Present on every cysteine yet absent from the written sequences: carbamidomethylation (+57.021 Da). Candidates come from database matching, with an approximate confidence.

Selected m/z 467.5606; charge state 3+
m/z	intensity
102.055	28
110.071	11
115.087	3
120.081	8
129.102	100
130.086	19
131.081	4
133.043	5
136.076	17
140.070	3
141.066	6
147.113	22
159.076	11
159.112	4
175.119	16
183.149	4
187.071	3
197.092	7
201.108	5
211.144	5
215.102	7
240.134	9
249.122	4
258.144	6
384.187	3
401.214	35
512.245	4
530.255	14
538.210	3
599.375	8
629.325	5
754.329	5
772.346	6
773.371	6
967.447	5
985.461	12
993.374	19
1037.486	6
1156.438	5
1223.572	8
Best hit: TGEKPN(+0.98)GSVEPER
How sure: firm, 98%
Molecular formula: C57H93N17O24
Mass error: +1.4 ppm
Explained intensity: 37%
Backbone bonds with an ion: 7 of 12
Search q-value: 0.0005
Protein match: Secretogranin-2 (SCG2, P13521)
Position in protein: 371-383
Species: Homo sapiens
Neutral mass: 1399.660 Da
Order not shown by the fragments: T1-G2, E3-K4, P5-N6, G7-S8, P11-E12
Peak identities: 102.06 E immonium | 131.08 a2 | 141.07 b2-H2O | 159.08 b2 | 175.12 y1 | 201.11 y3(2+) | 384.19 y3-NH3 | 401.21 y3 | 512.25 y4-H2O | 530.26 y4 | 629.33 y5 | 754.33 b8-H2O | 772.35 b8 | 773.37 y7 | 967.45 y9-H2O | 985.46 y9

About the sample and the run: Source organism: Homo sapiens. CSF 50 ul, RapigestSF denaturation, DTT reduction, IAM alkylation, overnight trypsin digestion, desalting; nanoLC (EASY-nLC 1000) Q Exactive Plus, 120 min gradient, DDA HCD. Conditions of this sample: material: cerebrospinal fluid. The protease used was trypsin. Note that fragments of known charge are reported as if singly charged.